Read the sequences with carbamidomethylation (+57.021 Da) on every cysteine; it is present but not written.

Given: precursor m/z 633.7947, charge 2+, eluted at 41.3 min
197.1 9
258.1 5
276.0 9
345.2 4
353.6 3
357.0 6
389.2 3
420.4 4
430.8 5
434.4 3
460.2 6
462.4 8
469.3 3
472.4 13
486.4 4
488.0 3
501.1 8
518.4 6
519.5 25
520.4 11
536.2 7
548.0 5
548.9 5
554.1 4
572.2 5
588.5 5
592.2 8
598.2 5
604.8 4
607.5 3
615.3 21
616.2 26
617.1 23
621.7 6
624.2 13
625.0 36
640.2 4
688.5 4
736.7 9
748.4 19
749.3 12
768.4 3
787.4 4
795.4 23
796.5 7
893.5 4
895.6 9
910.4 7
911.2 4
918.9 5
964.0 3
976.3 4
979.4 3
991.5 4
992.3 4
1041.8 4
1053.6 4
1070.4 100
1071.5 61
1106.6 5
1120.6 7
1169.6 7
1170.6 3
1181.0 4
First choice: PVCDYLGWEK
ID confidence: near certain, 99%
PTMs: only the fixed ones
Formula: C58H83N13O17S
Precursor mass error: -0.2 ppm
Share of listed intensity explained: 60%
Bonds covered: 8 of 9
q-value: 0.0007
Termini: one end was not made by the enzyme
Order not shown by the fragments: Y5-L6
Peaks accounted for: 197.1 [b2] | 258.1 [y2-H2O] | 276.0 [y2] | 462.4 [y3] | 472.4 [b4] | 519.5 [y4] | 520.4 [y4 M+1] | 615.3 [y5-NH3] | 625.0 [p-H2O^2] | 748.4 [b6] | 787.4 [b7-H2O] | 795.4 [y6] | 796.5 [y6 M+1] | 893.5 [y7-NH3] | 910.4 [y7] | 991.5 [b8] | 1053.6 [y8-NH3] | 1070.4 [y8] | 1071.5 [y8 M+1] | 1120.6 [b9] | 1169.6 [y9] | 1170.6 [y9 M+1]

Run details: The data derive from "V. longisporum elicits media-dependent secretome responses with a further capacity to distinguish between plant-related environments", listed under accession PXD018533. Taxonomy: Verticillium longisporum. enzyme=trypsin. The spectra come from LTQ Orbitrap Velos, and fragmentation was by CID. Low-resolution MS/MS; allow 0.5 m/z on fragment masses.